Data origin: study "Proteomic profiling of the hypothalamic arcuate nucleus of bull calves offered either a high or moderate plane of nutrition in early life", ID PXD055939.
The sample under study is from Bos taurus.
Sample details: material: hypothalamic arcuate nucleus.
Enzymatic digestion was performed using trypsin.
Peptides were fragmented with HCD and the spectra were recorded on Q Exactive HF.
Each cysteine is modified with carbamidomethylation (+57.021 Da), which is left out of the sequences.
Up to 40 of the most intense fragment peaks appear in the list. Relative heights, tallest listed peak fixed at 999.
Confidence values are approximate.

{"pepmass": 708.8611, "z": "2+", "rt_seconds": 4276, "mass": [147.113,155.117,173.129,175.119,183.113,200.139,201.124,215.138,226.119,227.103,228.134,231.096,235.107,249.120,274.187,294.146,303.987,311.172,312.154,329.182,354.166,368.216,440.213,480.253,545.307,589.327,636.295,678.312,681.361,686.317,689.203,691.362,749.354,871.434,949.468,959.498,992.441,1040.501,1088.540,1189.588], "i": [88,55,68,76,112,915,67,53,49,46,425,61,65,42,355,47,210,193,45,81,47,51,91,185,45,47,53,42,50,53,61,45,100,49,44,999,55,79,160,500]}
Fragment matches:
y1 +R 175.119
y2 +V 274.187
y5 +SLD 589.327
y6 +C 749.354
y8 +PL 959.498
y8++ 480.253
y9 +E 1088.540
y10 +T 1189.588
b2 +NI 228.134
b3 +T 329.182
b3-H2O 311.172
b3-NH3 312.154
b4-H2O 440.213
a2 200.139
int(SL-CO) 173.129
int(SL-H2O) 183.113
int(SL) 201.124
int(IT) 215.138
int(EP) 227.103
int(TE) 231.096
int(PLCSLD) 686.317
Assignment: NITEPLCSLDVR, confident, 99%
Modified residues: only the fixed ones
Explained intensity: 80%
Backbone bonds with an ion: 7 of 11
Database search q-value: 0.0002
Protein match: Lethal giant larvae homolog 1 (Drosophila) (LLGL1, A1A4K4)
Protein positions: 967-978
Measured neutral mass: 1415.708 Da
Order not shown by the fragments: N1-I2, P5-L6, S8-D10